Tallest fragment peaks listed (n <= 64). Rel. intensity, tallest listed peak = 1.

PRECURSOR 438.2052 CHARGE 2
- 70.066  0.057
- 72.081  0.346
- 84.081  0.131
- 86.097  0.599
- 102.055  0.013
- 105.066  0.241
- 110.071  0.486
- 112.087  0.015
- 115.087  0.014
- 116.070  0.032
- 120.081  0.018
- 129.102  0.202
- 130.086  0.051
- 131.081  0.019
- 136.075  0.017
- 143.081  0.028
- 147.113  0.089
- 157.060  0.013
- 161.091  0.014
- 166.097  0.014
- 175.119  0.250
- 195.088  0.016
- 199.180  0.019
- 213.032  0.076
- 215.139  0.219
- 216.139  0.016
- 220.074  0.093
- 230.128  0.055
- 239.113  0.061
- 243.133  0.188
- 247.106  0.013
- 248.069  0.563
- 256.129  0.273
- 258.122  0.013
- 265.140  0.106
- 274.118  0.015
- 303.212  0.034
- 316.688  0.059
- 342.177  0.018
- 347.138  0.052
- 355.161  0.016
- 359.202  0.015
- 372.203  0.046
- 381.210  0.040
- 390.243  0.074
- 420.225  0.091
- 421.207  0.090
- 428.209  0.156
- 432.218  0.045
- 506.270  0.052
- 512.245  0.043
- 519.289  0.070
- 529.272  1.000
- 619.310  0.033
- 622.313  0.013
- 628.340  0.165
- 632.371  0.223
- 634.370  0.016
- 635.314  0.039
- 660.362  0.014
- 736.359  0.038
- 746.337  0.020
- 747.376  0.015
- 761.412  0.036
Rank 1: SC[Carbamidomethyl]VPGAER - 95%
Mods: carbamidomethylation on C2
Theoretical neutral mass: 874.3967 Da
Explained intensity: 40%
Cleavages seen: 4 of 7
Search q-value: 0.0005
Source protein: Transferrin (A0A7M7QMN1)
Residues: 544-551
Taxon: Nasonia vitripennis
Peak labels: 175.119 [y1], 432.218 [y4], 529.272 [y5], 265.140 [y5^2+], 628.340 [y6], 248.069 [b2], 347.138 [b3], 512.245 [y5-17], 220.074 [a2], 355.161 [internal PGAE], 70.066 [immonium P], 72.081 [immonium V], 102.055 [immonium E], 112.087 [immonium R-17]

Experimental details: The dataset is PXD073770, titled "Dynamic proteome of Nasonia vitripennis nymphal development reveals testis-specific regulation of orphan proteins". The biological source of the sample is Nasonia vitripennis. Enzyme: trypsin. The measurements were made on Q Exactive HF.